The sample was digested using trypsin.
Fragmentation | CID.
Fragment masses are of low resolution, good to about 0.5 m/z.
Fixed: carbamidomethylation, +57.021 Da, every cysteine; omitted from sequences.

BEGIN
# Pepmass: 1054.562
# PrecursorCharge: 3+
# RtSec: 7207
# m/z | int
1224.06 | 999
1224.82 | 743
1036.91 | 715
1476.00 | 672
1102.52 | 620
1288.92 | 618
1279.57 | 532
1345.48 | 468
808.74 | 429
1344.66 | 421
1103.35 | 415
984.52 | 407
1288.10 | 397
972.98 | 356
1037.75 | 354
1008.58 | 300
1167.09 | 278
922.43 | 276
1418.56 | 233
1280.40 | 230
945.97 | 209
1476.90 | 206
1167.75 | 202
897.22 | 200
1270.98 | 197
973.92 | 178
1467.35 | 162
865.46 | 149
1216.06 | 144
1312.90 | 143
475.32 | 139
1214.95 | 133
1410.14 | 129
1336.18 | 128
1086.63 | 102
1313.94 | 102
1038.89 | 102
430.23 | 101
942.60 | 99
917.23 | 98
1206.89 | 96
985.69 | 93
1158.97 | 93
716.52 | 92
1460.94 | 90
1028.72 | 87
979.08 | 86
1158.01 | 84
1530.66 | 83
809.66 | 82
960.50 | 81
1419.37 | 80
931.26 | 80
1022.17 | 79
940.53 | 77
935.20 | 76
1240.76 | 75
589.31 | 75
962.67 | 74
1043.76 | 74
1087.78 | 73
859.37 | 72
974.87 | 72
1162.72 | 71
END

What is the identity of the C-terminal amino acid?
It is lysine (K).

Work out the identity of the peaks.
1224.06 -> y23^2; 1036.91 -> y20^2; 1102.52 -> y21^2; 808.74 -> y15^2; 1344.66 -> y25^2; 1288.10 -> y24^2; 972.98 -> y18^2; 1167.09 -> y22^2; 922.43 -> y17^2; 865.46 -> y16^2; 1312.90 -> y13; 475.32 -> b4; 1086.63 -> y11; 1313.94 -> y13 13C; 430.23 -> y4; 942.60 -> b8-17; 716.52 -> b6; 1087.78 -> y11 13C

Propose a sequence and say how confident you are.
VIDFLQNEMGATNIRFPETSGIGIKPVSK
Estimated confidence: very strong

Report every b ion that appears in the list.
b4 and b6.

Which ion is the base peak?
At m/z 1224.06 the ion is y23^2, which denotes the last 23 residues (NEMGATNIRFPETSGIGIKPVSK), charge 2+.

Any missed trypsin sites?
The enzyme failed to cut after R15, giving a count of 1.